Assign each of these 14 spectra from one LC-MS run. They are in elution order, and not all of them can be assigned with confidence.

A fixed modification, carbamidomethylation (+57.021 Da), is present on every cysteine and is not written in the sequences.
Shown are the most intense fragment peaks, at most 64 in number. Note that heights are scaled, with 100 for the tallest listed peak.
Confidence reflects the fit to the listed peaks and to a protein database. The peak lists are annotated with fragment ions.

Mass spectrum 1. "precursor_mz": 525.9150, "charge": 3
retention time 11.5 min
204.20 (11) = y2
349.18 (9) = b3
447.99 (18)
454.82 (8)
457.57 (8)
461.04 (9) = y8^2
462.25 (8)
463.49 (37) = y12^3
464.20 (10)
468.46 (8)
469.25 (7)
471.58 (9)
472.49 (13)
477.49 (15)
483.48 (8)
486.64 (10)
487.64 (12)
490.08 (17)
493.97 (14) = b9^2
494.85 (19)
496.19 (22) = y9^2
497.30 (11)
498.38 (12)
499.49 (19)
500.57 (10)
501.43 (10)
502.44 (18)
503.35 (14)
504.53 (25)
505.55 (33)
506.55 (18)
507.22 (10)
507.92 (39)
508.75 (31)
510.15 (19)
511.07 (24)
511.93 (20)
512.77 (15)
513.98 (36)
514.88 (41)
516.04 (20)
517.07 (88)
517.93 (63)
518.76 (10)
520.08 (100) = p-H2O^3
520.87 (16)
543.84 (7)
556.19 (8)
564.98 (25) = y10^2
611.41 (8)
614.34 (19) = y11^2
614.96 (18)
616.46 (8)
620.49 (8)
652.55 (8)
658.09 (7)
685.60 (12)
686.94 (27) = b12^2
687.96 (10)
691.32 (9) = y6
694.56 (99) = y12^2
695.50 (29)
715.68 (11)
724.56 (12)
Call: GMCVHATKTQEEGK - high, 90%

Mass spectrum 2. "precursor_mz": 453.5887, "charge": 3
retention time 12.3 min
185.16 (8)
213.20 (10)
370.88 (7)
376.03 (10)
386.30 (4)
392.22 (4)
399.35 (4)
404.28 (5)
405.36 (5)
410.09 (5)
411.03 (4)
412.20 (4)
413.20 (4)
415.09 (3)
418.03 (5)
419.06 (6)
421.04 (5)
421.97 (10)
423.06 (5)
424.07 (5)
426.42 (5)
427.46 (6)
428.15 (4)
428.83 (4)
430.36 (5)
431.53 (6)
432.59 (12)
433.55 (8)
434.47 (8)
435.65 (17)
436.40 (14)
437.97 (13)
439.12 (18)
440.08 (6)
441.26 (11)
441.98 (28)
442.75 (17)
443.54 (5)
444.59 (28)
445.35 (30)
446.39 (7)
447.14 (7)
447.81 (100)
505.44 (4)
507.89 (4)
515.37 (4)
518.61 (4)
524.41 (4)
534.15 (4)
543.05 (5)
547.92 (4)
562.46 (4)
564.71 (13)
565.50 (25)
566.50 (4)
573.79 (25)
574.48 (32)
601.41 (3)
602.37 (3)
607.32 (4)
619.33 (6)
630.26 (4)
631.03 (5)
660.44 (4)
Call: no reliable match

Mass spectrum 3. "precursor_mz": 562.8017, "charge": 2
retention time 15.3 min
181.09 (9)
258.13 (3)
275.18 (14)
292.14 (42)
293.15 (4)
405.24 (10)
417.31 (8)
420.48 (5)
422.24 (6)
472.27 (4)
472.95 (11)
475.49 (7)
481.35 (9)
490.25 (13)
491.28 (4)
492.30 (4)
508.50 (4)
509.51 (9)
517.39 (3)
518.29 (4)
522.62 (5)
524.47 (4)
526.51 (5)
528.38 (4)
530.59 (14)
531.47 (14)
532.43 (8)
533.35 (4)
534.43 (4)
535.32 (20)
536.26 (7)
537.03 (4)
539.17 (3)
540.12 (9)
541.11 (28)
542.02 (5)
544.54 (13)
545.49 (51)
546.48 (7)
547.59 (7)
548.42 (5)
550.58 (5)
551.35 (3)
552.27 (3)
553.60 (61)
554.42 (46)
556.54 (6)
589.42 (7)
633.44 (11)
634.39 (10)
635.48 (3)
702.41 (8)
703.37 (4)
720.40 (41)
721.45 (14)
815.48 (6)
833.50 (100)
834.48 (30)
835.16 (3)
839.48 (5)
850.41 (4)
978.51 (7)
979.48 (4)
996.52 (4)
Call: unidentified

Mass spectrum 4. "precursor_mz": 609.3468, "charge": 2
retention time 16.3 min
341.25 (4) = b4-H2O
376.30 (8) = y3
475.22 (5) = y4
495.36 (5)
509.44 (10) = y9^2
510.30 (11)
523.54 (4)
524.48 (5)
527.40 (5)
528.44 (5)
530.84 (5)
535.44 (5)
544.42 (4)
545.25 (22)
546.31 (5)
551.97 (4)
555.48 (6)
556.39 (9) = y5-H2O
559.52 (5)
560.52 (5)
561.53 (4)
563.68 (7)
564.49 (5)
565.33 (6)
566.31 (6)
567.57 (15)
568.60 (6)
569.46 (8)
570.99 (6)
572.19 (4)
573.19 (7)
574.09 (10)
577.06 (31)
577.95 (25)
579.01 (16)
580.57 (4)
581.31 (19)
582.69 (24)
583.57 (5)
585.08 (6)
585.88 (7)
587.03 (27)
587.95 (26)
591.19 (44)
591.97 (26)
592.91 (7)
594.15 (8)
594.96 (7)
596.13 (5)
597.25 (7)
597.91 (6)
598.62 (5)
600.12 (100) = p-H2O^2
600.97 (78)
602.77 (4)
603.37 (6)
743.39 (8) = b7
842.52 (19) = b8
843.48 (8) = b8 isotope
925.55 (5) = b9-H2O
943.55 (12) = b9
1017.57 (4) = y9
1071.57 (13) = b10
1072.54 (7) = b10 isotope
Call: SIGTREVVTQK - high, 90%

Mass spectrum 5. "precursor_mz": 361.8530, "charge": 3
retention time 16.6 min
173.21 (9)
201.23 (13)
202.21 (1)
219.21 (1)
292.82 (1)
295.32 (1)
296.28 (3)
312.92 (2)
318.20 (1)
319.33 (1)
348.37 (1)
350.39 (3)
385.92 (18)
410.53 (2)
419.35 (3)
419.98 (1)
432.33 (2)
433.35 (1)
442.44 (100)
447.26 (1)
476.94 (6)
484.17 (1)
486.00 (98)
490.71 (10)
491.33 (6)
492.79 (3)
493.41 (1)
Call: unknown

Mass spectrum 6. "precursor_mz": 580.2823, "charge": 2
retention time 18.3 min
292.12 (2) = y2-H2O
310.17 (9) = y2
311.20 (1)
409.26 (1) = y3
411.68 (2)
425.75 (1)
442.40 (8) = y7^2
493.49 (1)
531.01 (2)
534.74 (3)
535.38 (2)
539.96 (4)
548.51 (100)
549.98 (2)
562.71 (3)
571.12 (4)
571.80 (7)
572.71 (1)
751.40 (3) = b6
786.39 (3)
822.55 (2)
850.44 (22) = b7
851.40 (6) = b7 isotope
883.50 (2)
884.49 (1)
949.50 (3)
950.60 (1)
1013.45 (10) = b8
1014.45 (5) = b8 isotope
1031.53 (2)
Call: M[+15.9949]EGRNFVYK - very high, 99%

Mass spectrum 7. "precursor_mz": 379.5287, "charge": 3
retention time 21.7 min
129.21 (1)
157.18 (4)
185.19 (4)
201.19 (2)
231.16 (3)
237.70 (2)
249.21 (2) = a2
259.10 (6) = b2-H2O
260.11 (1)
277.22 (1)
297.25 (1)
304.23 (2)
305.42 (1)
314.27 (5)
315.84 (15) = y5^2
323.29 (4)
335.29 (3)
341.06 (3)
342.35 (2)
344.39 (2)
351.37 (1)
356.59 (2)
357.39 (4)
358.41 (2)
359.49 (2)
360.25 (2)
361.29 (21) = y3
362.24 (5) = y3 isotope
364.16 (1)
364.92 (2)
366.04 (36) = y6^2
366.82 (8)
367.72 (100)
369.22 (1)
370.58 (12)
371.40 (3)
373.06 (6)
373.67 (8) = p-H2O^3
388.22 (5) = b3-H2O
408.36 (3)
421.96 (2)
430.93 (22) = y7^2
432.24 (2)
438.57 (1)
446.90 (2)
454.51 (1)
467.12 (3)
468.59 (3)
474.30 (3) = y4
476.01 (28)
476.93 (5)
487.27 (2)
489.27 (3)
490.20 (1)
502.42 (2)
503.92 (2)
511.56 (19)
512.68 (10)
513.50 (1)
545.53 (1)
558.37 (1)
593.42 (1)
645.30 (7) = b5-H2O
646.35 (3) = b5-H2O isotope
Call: EFETRIGER - very high, 98%

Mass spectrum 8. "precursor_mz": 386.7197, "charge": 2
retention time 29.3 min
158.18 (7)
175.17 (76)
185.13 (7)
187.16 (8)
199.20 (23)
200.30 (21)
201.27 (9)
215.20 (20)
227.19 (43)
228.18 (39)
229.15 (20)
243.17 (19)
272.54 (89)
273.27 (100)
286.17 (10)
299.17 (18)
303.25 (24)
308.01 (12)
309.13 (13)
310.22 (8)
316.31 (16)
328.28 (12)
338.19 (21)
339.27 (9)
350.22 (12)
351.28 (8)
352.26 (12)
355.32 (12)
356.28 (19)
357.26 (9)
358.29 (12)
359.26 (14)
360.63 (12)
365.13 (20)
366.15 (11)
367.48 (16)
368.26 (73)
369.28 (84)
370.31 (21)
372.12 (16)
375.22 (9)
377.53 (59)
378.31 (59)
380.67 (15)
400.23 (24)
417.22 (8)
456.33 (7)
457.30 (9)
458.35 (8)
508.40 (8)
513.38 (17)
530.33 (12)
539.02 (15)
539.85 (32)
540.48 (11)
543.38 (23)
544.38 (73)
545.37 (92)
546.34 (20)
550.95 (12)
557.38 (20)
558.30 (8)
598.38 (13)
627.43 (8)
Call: unassigned

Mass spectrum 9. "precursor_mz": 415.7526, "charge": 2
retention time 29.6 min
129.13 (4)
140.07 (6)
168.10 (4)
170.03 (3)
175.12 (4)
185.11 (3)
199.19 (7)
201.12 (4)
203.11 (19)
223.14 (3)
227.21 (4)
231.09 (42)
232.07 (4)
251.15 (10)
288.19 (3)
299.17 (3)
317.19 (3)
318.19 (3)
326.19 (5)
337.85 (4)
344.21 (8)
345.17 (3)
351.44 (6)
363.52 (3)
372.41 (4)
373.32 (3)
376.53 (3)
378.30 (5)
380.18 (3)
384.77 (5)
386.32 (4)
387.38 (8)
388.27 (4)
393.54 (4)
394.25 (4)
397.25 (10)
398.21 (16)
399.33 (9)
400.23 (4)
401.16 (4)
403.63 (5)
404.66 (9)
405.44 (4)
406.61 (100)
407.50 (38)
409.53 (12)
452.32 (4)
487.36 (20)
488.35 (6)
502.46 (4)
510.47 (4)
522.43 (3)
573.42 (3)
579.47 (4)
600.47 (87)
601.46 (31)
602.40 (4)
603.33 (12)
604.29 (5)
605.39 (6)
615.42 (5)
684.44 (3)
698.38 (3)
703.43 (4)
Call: no peptide assigned

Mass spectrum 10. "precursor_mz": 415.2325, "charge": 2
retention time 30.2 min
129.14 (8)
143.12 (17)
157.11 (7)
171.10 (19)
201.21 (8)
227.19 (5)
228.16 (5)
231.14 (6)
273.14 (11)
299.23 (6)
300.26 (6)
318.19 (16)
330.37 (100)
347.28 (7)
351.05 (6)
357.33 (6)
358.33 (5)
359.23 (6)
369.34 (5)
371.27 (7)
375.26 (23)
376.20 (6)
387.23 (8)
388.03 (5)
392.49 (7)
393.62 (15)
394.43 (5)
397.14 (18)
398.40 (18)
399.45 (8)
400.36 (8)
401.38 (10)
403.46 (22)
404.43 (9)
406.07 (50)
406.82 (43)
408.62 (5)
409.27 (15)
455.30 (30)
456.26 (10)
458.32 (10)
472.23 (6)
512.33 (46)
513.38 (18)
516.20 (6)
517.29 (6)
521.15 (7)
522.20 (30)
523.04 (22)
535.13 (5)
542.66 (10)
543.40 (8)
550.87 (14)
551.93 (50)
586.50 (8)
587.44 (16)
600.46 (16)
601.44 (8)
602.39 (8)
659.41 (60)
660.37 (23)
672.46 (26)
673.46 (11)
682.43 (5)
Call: unidentified

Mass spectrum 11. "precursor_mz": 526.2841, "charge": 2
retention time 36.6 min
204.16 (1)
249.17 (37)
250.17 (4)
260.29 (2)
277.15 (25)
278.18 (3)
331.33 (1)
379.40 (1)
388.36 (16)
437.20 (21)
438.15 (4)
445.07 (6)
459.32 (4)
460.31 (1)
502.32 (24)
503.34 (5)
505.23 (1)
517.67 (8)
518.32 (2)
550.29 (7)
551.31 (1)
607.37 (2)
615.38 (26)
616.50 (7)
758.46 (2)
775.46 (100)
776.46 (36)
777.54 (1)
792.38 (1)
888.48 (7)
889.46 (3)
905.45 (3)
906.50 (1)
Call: unidentified

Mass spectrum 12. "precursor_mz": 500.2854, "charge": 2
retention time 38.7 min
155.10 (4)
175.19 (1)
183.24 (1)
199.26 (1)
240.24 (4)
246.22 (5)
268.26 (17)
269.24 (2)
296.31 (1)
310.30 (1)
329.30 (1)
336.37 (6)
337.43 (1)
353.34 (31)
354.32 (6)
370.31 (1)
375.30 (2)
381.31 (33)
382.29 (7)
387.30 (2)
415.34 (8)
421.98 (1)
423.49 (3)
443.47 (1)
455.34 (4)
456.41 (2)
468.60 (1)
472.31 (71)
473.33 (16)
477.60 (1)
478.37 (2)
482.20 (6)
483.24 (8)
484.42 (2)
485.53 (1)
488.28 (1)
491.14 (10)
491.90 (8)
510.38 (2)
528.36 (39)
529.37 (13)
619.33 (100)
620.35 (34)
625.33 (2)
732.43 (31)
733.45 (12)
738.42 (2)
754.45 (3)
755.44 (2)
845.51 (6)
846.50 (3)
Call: not identified

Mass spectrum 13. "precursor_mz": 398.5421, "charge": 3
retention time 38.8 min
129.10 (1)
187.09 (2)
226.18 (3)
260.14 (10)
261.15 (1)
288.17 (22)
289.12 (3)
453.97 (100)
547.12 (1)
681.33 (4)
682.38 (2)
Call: no confident match

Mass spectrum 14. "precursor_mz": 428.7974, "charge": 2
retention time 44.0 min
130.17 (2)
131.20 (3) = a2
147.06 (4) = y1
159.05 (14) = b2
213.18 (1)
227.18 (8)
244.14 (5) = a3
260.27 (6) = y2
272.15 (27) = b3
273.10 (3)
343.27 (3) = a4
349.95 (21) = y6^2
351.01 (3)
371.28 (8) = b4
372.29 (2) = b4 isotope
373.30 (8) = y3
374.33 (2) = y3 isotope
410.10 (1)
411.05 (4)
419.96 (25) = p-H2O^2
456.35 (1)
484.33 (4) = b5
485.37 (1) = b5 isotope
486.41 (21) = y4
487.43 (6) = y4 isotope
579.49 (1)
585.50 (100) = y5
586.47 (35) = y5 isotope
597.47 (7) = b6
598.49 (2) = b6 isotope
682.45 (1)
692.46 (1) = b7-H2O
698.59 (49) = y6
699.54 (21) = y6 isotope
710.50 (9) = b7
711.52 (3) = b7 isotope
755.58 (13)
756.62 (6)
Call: ASLVLILK - high, 95%

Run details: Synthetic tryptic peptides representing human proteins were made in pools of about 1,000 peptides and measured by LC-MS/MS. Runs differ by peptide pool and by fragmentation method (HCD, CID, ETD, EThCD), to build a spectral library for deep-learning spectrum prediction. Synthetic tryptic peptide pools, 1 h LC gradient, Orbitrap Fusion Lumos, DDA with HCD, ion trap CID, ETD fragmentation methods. Experimental condition: run type: standard; material: synthetic tryptic peptide pool. Peptide fragmentation: CID. Fragment tolerance: 0.5 m/z. Origin: chemical peptide synthesis.